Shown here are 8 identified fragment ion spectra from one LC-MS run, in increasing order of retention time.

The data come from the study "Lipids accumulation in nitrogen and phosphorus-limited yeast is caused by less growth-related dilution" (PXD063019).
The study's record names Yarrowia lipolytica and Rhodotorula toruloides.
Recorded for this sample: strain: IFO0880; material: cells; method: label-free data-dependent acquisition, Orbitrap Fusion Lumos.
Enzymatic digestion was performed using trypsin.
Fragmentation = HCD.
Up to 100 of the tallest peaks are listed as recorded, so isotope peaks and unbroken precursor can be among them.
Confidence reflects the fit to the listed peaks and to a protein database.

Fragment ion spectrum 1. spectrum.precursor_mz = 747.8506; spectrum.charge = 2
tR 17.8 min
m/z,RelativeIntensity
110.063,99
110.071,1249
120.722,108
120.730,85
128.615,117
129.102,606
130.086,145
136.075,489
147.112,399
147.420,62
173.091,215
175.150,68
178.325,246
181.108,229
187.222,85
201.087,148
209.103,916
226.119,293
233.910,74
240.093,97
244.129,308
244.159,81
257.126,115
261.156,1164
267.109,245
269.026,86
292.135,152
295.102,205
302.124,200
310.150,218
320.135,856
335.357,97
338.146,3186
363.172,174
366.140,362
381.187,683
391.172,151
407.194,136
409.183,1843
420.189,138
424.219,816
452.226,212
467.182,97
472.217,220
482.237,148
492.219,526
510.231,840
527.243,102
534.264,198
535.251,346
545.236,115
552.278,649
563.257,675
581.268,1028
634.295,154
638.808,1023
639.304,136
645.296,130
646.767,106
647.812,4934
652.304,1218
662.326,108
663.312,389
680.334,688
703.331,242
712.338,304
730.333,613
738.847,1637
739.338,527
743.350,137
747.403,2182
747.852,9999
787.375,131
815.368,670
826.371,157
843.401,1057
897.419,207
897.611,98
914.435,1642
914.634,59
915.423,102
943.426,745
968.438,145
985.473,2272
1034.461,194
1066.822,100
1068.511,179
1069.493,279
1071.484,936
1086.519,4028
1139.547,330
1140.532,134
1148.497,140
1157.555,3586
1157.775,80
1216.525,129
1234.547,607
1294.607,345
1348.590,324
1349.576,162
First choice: AEHATAAYQQYNK
Conf.: 99%
Other candidates: none found
Monoisotopic mass: 1493.6899 Da; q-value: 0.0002; Neutral mass: 1493.687 Da; Residues whose order the peaks leave open: none
Ions assigned: 147.112 y1, 261.156 y2, 424.219 y3, 552.278 y4, 680.334 y5, 843.401 y6, 914.435 y7, 985.473 y8, 1086.519 y9, 1157.555 y10, 1294.607 y11, 647.812 y11²⁺, 712.338 y12²⁺, 201.087 b2, 338.146 b3, 409.183 b4, 510.231 b5, 581.268 b6, 652.304 b7, 815.368 b8, 943.426 b9, 472.217 b9²⁺, 1071.484 b10, 1234.547 b11, 1348.590 b12, 129.102 y1-H2O, 130.086 y1-NH3, 244.129 y2-NH3, 407.194 y3-NH3, 534.264 y4-H2O, 535.251 y4-NH3, 663.312 y5-NH3, 826.371 y6-NH3, 968.438 y8-NH3, 1068.511 y9-H2O, 1069.493 y9-NH3, 1139.547 y10-H2O, 1140.532 y10-NH3, 638.808 y11-H2O²⁺, 703.331 y12-H2O²⁺, 320.135 b3-H2O, 391.172 b4-H2O, 492.219 b5-H2O, 563.257 b6-H2O, 634.295 b7-H2O, 527.243 b10-H2O²⁺, 173.091 a2, 310.150 a3, 381.187 a4, 482.237 a5, 787.375 a8, 738.847 p-H2O²⁺, 739.338 p-NH3²⁺, 747.852 p²⁺, 181.108 int HA-CO, 209.103 int HA, 257.126 int QQ, 267.109 int EH, 420.189 int YQQ, 110.071 Imm-H, 136.075 Imm-Y, 639.304 y11-H2O²⁺ 13C

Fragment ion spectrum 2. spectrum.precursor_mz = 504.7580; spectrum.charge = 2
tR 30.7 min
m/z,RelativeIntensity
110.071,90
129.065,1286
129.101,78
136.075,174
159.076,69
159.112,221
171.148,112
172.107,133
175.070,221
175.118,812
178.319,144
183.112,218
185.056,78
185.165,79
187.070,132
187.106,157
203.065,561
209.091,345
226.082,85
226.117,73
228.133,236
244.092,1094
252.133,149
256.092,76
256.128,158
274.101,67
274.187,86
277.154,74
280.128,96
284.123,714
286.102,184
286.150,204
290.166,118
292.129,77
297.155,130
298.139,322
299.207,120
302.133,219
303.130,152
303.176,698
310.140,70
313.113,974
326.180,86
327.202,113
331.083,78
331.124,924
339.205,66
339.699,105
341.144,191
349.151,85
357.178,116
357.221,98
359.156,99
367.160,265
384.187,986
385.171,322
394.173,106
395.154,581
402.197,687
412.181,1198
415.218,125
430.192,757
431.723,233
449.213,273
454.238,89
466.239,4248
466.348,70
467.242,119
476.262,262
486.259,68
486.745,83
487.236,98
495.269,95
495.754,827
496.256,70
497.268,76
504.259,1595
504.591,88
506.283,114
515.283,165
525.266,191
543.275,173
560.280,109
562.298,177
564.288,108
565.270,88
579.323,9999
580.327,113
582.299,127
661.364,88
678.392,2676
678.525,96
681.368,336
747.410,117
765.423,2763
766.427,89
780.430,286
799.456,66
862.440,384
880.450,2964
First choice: GADSVIYQR
Conf.: 99%
Other candidates: none found
Monoisotopic mass: 1007.5036 Da; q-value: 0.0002; Neutral mass: 1007.501 Da; Residues whose order the peaks leave open: G1-A2
Ions assigned: 175.118 y1, 303.176 y2, 466.239 y3, 579.323 y4, 290.166 y4²⁺, 678.392 y5, 339.699 y5²⁺, 765.423 y6, 880.450 y7, 129.065 b2, 244.092 b3, 331.124 b4, 430.192 b5, 543.275 b6, 286.150 y2-NH3, 449.213 y3-NH3, 562.298 y4-NH3, 661.364 y5-NH3, 747.410 y6-H2O, 862.440 y7-H2O, 431.723 y7-H2O²⁺, 226.082 b3-H2O, 313.113 b4-H2O, 412.181 b5-H2O, 525.266 b6-H2O, 303.130 a4, 402.197 a5, 515.283 a6, 495.754 p-H2O²⁺, 159.076 int AD-CO, 159.112 int SV-CO, 175.070 int DS-CO, 185.056 int DS-H2O, 187.070 int AD, 187.106 int SV, 203.065 int DS, 256.092 int ADS-H2O, 274.101 int ADS, 277.154 int IY, 284.123 int DSV-H2O, 292.129 int YQ, 302.133 int DSV, 415.218 int DSVI, 136.075 Imm-Y, 467.242 y3 13C, 496.256 p-H2O²⁺ 13C, 580.327 y4 13C, 766.427 y6 13C

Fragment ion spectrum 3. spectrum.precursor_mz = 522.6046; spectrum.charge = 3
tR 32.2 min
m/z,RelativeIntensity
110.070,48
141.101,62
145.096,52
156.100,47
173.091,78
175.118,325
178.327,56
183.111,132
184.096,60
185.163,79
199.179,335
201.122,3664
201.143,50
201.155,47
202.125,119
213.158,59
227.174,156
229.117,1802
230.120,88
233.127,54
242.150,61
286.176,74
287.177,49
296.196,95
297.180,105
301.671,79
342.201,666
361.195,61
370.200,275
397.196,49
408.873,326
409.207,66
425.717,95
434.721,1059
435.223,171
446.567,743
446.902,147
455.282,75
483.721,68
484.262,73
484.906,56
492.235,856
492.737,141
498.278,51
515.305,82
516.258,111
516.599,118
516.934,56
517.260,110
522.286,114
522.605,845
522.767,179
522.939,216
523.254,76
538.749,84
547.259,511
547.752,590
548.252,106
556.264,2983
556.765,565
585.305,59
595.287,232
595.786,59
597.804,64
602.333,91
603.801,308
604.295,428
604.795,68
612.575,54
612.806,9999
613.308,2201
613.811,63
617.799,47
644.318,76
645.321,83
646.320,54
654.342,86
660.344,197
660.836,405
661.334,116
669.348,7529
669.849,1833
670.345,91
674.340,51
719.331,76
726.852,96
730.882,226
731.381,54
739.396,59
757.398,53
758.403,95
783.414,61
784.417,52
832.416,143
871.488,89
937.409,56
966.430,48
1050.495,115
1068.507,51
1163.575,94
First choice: DLILQDEHSPSRR
Conf.: 99%
Other candidates: none found
Monoisotopic mass: 1564.7958 Da; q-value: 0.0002; Neutral mass: 1564.792 Da; Residues whose order the peaks leave open: P10-R12
Ions assigned: 175.118 y1, 515.305 y4, 602.333 y5, 301.671 y5²⁺, 739.396 y6, 370.200 y6²⁺, 434.721 y7²⁺, 492.235 y8²⁺, 556.264 y9²⁺, 612.806 y10²⁺, 408.873 y10³⁺, 669.348 y11²⁺, 446.567 y11³⁺, 484.262 y12³⁺, 229.117 b2, 342.201 b3, 455.282 b4, 498.278 y4-NH3, 585.305 y5-NH3, 361.195 y6-H2O²⁺, 425.717 y7-H2O²⁺, 966.430 y8-NH3, 483.721 y8-NH3²⁺, 547.259 y9-H2O²⁺, 547.752 y9-NH3²⁺, 603.801 y10-H2O²⁺, 604.295 y10-NH3²⁺, 660.344 y11-H2O²⁺, 660.836 y11-NH3²⁺, 201.122 a2, 516.599 p-H2O³⁺, 522.605 p³⁺, 199.179 int LI-CO, 227.174 int LI, 242.150 int LQ, 110.070 Imm-H, 202.125 a2 13C, 230.120 b2 13C, 409.207 y10³⁺ 13C, 435.223 y7²⁺ 13C, 446.902 y11³⁺ 13C, 492.737 y8²⁺ 13C, 516.934 p-H2O³⁺ 13C, 522.939 p³⁺ 13C, 548.252 y9-NH3²⁺ 13C, 556.765 y9²⁺ 13C, 604.795 y10-NH3²⁺ 13C, 613.308 y10²⁺ 13C, 613.811 y10²⁺ 13C2, 661.334 y11-NH3²⁺ 13C, 669.849 y11²⁺ 13C

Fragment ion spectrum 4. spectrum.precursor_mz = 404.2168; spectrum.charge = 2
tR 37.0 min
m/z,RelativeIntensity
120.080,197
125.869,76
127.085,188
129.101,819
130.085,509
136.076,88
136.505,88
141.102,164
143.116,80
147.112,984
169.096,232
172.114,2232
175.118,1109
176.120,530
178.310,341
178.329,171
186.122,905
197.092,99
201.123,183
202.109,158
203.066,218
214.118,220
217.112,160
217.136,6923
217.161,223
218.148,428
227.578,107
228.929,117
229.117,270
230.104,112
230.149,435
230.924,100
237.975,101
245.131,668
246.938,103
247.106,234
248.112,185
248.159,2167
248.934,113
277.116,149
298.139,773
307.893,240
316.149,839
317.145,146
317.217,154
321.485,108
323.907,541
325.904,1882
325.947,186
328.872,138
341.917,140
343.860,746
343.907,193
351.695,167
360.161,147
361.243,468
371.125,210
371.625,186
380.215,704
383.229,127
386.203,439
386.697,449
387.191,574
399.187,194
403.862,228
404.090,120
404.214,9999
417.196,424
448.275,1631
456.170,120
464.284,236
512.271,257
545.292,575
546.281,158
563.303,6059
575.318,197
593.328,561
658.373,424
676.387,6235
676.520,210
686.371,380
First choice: MLDSLTK
Conf.: 99%
Other candidates: none found
Monoisotopic mass: 806.4208 Da; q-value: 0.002; Neutral mass: 806.419 Da; Residues whose order the peaks leave open: none
Ions assigned: 147.112 y1, 248.159 y2, 361.243 y3, 448.275 y4, 563.303 y5, 676.387 y6, 245.131 b2, 360.161 b3, 129.101 y1-H2O, 130.085 y1-NH3, 230.149 y2-H2O, 545.292 y5-H2O, 546.281 y5-NH3, 658.373 y6-H2O, 217.136 a2, 404.214 p²⁺, 201.123 int SL, 203.066 int DS, 229.117 int LD, 298.139 int LDS-H2O, 316.149 int LDS, 417.196 int DSLT

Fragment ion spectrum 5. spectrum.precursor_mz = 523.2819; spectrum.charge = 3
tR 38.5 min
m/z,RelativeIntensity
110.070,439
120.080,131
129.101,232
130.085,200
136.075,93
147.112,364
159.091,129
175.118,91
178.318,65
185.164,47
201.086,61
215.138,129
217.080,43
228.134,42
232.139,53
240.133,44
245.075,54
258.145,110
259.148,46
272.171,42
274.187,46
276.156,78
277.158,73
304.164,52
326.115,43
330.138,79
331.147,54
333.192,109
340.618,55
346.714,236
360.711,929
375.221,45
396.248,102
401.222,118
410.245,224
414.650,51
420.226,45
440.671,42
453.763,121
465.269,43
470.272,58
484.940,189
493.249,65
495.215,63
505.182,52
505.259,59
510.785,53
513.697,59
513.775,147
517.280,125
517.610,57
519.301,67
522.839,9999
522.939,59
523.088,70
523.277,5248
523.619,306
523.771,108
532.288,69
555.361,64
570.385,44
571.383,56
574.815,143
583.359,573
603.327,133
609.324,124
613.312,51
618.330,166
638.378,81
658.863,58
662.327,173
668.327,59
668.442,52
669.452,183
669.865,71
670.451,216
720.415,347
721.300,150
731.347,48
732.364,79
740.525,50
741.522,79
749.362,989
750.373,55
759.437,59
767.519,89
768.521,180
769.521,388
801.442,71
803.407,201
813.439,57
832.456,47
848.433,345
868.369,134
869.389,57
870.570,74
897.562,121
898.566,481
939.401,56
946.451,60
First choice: DRVVLHVSGGQSWK
Conf.: 99%
Other candidates: none found
Monoisotopic mass: 1566.8267 Da; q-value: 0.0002; Neutral mass: 1566.824 Da; Residues whose order the peaks leave open: R2-V4
Ions assigned: 147.112 y1, 333.192 y2, 420.226 y3, 662.327 y6, 749.362 y7, 848.433 y8, 493.249 y9²⁺, 484.940 y13³⁺, 470.272 b4, 583.359 b5, 720.415 b6, 360.711 b6²⁺, 410.245 b7²⁺, 453.763 b8²⁺, 510.785 b10²⁺, 574.815 b11²⁺, 618.330 b12²⁺, 129.101 y1-H2O, 130.085 y1-NH3, 731.347 y7-H2O, 609.324 b12-H2O²⁺, 555.361 a5, 517.280 p-H2O³⁺, 110.070 Imm-H, 159.091 Imm-W, 517.610 p-H2O³⁺ 13C

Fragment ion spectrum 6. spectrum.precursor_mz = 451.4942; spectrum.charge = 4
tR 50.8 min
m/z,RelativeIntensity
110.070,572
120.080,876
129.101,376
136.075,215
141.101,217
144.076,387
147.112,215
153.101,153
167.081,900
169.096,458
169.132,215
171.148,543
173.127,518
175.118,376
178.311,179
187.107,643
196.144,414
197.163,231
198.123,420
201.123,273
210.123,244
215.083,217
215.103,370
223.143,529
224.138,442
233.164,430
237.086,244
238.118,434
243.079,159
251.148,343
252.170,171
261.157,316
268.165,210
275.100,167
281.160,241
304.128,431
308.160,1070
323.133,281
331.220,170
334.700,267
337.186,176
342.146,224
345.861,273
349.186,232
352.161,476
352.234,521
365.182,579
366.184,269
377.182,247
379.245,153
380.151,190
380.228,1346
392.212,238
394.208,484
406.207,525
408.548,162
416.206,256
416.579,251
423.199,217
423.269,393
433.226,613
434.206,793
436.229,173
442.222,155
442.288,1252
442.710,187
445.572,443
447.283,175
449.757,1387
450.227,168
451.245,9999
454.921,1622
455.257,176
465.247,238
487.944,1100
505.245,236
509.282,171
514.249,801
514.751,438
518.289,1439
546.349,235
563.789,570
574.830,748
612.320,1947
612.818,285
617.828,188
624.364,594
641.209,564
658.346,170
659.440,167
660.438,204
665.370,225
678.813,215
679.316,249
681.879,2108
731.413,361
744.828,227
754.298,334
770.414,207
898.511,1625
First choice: (-17.03)-QMVVDVLHPTRPNVSK
Conf.: 99%
Other candidates: none found
Monoisotopic mass: 1801.9509 Da; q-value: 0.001; Neutral mass: 1801.948 Da; Residues whose order the peaks leave open: Q1-M2, P9-S15
Ions assigned: 147.112 y1, 898.511 y8, 449.757 y8²⁺, 518.289 y9²⁺, 345.861 y9³⁺, 574.830 y10²⁺, 624.364 y11²⁺, 416.579 y11³⁺, 681.879 y12²⁺, 454.921 y12³⁺, 731.413 y13²⁺, 487.944 y13³⁺, 243.079 b2, 342.146 b3, 129.101 y1-H2O, 509.282 y9-H2O²⁺, 215.083 a2, 465.247 int DVLH, 665.370 int PTRPNV, 110.070 Imm-H, 455.257 y12³⁺ 13C

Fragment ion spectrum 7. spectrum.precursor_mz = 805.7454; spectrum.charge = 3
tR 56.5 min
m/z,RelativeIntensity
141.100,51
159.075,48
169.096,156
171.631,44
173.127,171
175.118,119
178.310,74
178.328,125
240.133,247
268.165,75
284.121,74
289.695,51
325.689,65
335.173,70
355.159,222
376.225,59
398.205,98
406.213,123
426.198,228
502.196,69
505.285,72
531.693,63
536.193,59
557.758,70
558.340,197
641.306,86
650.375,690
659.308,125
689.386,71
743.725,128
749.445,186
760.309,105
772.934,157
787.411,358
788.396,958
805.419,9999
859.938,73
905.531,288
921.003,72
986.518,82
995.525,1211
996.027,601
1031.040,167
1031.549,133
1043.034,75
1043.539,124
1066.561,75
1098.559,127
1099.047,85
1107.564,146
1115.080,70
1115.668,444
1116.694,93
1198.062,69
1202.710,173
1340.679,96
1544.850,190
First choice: DAPAAPSSSSPSSASPLGVVPHQIR
Conf.: 90%
Other candidates: none found
Monoisotopic mass: 2414.2190 Da; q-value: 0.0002; Neutral mass: 2414.214 Da; Residues whose order the peaks leave open: D1-A2, P6-S10, P11-A14, P16-L17, G18-V19, P21-I24
Ions assigned: 175.118 y1, 650.375 y5, 325.689 y5²⁺, 749.445 y6, 905.531 y8, 1115.668 y10, 558.340 y10²⁺, 1202.710 y11, 1544.850 y15, 772.934 y15²⁺, 995.525 y20²⁺, 1031.040 y21²⁺, 1066.561 y22²⁺, 1115.080 y23²⁺, 743.725 y23³⁺, 284.121 b3, 355.159 b4, 426.198 b5, 986.518 y20-H2O²⁺, 159.075 a2, 398.205 a5, 141.100 int AP-CO, 169.096 int AP, 240.133 int APA, 268.165 int PLG, 996.027 y20²⁺ 13C, 1031.549 y21²⁺ 13C

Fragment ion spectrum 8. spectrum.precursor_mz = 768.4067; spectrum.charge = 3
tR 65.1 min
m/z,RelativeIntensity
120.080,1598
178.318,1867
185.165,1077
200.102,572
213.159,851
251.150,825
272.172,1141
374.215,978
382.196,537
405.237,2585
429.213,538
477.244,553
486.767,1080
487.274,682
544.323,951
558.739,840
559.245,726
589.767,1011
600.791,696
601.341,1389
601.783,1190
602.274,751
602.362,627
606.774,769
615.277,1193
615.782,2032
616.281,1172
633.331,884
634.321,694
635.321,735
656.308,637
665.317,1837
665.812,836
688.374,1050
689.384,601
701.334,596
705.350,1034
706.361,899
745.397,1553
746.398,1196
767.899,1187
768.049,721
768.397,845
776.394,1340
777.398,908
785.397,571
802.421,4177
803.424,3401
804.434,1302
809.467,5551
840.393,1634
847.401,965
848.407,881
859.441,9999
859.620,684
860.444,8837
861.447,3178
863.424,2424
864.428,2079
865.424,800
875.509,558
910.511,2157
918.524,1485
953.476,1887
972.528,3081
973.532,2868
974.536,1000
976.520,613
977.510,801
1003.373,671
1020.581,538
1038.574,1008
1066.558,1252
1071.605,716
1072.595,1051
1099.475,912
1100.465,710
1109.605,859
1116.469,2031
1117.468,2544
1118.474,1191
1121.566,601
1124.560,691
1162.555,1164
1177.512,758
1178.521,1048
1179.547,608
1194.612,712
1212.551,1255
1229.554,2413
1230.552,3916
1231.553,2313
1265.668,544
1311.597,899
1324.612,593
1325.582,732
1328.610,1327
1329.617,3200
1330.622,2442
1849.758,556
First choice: LHMMQAQLLQAQTPPNLAAAR
Conf.: 99%
Other candidates: none found
Monoisotopic mass: 2302.2038 Da; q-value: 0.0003; Neutral mass: 2302.198 Da; Residues whose order the peaks leave open: L1-H2, M4-Q7, P14-R21
Ions assigned: 809.467 y8, 405.237 y8²⁺, 910.511 y9, 1038.574 y10, 1109.605 y11, 251.150 b2, 382.196 b3, 840.393 b7, 953.476 b8, 477.244 b8²⁺, 1066.558 b9, 1194.612 b10, 1265.668 b11, 633.331 b11²⁺, 1020.581 y10-H2O, 429.213 int QAQT
Likely co-fragmented peptide: ETGGENHYDLIVIGGGSGGLGAAR, 3+, precursor 767.38. Ions: 374.215 y4, 544.323 y6, 601.341 y7, 688.374 y8, 745.397 y9, 802.421 y10, 859.441 y11, 972.528 y12, 1003.373 b9, 1116.469 b10, 1229.554 b11, 1328.610 b12